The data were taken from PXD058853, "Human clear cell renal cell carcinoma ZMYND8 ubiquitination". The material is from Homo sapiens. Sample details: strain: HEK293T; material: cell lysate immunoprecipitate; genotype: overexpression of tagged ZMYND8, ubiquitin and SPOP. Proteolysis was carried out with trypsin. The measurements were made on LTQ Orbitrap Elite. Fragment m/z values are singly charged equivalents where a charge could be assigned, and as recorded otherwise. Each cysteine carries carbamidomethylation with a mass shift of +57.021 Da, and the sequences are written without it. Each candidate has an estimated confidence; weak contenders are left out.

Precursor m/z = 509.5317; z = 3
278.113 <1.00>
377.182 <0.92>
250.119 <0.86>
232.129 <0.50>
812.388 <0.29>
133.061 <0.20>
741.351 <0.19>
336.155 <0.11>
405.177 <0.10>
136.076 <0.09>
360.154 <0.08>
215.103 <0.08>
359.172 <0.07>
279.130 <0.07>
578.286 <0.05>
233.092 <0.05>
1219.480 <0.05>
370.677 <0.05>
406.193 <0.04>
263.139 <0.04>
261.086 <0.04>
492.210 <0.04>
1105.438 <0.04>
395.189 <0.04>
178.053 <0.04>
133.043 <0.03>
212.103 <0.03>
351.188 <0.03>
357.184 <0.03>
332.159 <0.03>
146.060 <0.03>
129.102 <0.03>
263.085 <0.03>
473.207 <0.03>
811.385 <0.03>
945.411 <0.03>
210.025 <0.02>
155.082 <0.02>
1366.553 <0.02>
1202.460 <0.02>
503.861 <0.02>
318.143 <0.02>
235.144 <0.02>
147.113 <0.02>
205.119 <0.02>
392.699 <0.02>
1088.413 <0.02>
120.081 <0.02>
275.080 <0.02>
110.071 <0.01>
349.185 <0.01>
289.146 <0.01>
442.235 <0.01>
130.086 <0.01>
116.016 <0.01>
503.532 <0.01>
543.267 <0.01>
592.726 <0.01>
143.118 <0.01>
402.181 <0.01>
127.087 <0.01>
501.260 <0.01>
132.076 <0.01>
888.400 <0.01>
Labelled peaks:
| m/z | ion |
|---|---|
| 147.113 | y1 +K |
| 543.267 | y4 +HQM |
| 945.411 | y8 |
| 473.207 | y8 2+ |
| 1105.438 | y9 +C |
| 1219.480 | y10 +N |
| 1366.553 | y11 +F |
| 129.102 | y1-H2O |
| 130.086 | y1-NH3 |
| 1088.413 | y9-NH3 |
| 1202.460 | y10-NH3 |
| 133.043 | a1 |
| 503.532 | prec-H2O 3+ |
| 503.861 | prec-NH3 3+ |
| 110.071 | Imm-H |
| 120.081 | Imm-F |
ID: CFNCGSEEHQMK
Match probability: 90%
Elemental formula: C60H91N19O22S3
Theoretical neutral mass: 1525.5748 Da
Precursor error: -1.0 ppm
Backbone bonds with an ion: 6 of 11
Protein: Zinc finger CCHC domain-containing protein 8 (ZCCHC8, Q6NZY4)
Position in protein: 229-240
Taxon: Homo sapiens
Specificity: one end was not made by the enzyme